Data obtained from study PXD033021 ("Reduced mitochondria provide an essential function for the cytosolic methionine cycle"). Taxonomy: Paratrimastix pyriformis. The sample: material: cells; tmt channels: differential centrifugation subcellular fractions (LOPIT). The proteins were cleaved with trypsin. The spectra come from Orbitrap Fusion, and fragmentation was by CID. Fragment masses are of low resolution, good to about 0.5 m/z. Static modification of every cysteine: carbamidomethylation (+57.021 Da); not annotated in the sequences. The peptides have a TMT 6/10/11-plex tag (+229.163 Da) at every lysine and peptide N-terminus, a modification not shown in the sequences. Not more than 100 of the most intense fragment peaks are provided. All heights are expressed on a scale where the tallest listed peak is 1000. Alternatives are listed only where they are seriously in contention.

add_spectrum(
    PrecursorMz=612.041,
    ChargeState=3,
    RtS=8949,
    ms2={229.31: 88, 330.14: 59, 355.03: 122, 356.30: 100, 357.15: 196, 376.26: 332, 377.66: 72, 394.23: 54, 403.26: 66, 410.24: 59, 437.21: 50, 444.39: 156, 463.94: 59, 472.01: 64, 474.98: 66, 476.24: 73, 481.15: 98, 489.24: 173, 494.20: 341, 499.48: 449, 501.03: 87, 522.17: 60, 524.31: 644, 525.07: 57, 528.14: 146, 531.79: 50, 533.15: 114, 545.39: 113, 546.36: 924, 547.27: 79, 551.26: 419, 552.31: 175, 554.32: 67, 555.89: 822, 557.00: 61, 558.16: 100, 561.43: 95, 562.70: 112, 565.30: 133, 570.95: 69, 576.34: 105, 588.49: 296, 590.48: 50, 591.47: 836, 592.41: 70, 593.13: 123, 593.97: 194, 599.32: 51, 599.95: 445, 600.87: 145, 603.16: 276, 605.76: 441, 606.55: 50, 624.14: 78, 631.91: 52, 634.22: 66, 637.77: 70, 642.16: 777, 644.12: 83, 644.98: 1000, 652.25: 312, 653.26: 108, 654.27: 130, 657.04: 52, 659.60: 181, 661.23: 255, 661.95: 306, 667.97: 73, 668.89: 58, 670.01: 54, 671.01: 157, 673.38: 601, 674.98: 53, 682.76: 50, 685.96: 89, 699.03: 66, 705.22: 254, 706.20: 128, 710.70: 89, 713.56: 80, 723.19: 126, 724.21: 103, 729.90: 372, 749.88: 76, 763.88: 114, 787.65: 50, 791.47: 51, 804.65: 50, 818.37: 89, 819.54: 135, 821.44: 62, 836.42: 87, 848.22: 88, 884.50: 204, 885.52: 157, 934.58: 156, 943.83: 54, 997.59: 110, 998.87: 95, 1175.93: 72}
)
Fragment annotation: y1 376.26, b2 476.24, y2 489.24, b7++ 524.31, y3 546.36, y3 13C 547.27, y8++ 565.30, b8++ 588.49, b9++ 644.98, y4 659.60, b10++ 673.38, b11++ or y11++ 729.90, y5 787.65, b5 819.54, b6 934.58
Putative peptide: FVETIDLQIGLK
Probability: 0.99
Molecular formula: C80[13C]8H146N16[15N]2O23
Theoretical neutral mass: 1833.1017 Da
Share of listed intensity explained: 29%
Bonds covered: 9 of 11
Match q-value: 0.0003
Taxon: Paratrimastix pyriformis
Precursor neutral mass: 1833.101 Da
Order not shown by the fragments: F1-V2, E3-T4